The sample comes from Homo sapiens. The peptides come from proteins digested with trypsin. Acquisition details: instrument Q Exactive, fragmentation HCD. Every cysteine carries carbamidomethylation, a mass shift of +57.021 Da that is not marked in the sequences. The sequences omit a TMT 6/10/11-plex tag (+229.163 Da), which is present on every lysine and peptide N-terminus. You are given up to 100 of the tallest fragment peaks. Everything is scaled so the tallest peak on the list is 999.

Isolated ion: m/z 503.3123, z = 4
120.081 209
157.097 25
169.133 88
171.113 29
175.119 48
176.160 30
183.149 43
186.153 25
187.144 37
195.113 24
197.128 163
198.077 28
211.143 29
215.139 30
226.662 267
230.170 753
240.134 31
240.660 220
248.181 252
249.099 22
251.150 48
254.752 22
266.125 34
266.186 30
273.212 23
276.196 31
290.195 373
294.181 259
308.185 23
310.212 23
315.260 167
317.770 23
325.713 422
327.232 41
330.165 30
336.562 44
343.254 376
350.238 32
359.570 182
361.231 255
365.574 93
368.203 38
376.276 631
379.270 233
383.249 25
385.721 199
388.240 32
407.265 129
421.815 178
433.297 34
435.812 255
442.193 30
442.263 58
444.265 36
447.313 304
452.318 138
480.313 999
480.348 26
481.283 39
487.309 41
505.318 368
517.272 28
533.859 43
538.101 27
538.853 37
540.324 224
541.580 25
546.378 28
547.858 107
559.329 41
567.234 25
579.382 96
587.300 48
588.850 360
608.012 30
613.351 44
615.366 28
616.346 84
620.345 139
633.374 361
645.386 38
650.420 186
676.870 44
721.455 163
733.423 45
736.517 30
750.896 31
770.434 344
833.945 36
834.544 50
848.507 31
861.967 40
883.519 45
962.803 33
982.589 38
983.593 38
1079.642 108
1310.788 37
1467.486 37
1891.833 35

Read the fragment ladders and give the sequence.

The 4+ precursor ion, m/z 503.3123, has neutral mass 2009.220 Da.

Stepping through the y ions from the C-terminus, beginning from water plus a proton (19.018):
y1 376.276: +357.258 = K(+229.16)
y2 505.318: +129.042 = E
y3 633.374: +128.056 = Q
y4 770.434: +137.060 = H
y5 883.519: +113.085 = L/I
y6 982.589: +99.070 = V
y7 1079.642: +97.053 = P
End of the y ladder to MH+: 930.59 = an unassigned stretch

b series read N-terminus first; origin at a proton (1.007):
b1 343.254: +342.247 = L/I with the terminal +229.16
b2 480.313: +137.059 = H
b3 579.382: +99.069 = V
b4 650.420: +71.038 = A
b5 721.455: +71.035 = A
b6 834.544: +113.089 = L/I

Between the cleavages of b 834.544 and y 1079.642, by the precursor mass: 97.05 = P

Peptide matched to the spectrum: LHVAALPPVIHQEK, computed mass 2009.219 Da. The ladders do not distinguish L from I.

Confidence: very high
Annotated peaks:
PV-CO internal 169.133
VA internal 171.113
LP-CO internal 183.149
PP internal 195.113
PV internal 197.128
LP internal 211.143
cleaved tag 230.170
b2++ 240.660
IH internal 251.150
HQ internal 266.125
b3++ 290.195
PPV internal 294.181
y3-H2O++ 308.185
PVI internal 310.212
a1 315.260
b4++ 325.713
b1 343.254
b5++ 361.231
y1 376.276
y4++ 385.721
LPPV internal 407.265
y5++ 442.263
a2 452.318
b2 480.313
y2-H2O 487.309
y2 505.318
y7++ 540.324
b3 579.382
y8++ 588.850
y3-H2O 615.366
y3-NH3 616.346
y3 633.374
b4 650.420
b5 721.455
y4 770.434
b6 834.544
y5 883.519
y6 982.589
y6 M+1 983.593
y7 1079.642